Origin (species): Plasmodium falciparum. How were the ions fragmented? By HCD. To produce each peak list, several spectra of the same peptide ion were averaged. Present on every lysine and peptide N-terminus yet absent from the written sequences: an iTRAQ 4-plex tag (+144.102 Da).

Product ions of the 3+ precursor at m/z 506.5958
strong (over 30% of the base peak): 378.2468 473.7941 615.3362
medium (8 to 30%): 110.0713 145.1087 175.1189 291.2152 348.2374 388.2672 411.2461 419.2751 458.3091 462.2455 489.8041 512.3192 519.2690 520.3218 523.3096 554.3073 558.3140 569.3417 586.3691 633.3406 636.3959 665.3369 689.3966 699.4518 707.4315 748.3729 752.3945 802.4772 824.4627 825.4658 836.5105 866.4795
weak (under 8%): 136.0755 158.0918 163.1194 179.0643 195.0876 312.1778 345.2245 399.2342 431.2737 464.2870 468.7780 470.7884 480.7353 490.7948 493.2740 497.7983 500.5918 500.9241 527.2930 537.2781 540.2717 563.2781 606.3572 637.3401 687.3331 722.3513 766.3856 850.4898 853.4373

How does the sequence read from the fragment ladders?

For the precursor at m/z 506.5958 in charge state 3+, the neutral mass is 1516.766 Da.

Take water plus a proton (19.018) as the start and read the y series from the C-terminus:
y1 175.1189: +156.1011 = R
y2 312.1778: +137.0589 = H
y3 411.2461: +99.0683 = V
y4 558.3140: +147.0679 = F
y5 615.3362: +57.0222 = G
y6 752.3945: +137.0583 = H
y7 853.4373: +101.0428 = T
From the final y ion to the whole peptide (MH+): 664.34 = an unresolved gap

b series read N-terminus first; origin at a proton (1.007):
b? 537.2781: +536.2708 = an unresolved gap
b? 665.3369: +128.0588 = Q
b? 766.3856: +101.0487 = T

Partial sequence: {536.2708}QTHGFVHR.

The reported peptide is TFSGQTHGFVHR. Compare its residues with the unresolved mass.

Gap 536.2708 -> [iTRAQ4plex]-TFSG (536.272)
The whole peptide comes to 1516.766 Da, against 1516.766 measured.

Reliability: very strong
Matched peaks:
| m/z | ion |
|---|---|
| 110.07 | imm H |
| 145.11 | cleaved tag |
| 158.09 | y1-NH3 |
| 175.12 | y1 |
| 312.18 | y2 |
| 411.25 | y3 |
| 462.25 | b3-H2O |
| 480.74 | b8 2+ |
| 500.59 | p-H2O 3+ |
| 500.92 | p-NH3 3+ |
| 519.27 | b4-H2O |
| 537.28 | b4 |
| 558.31 | y4 |
| 563.28 | y10 2+ |
| 615.34 | y5 |
| 637.34 | a5 |
| 665.34 | b5 |
| 748.37 | b6-H2O |
| 752.39 | y6 |
| 766.39 | b6 |
| 853.44 | y7 |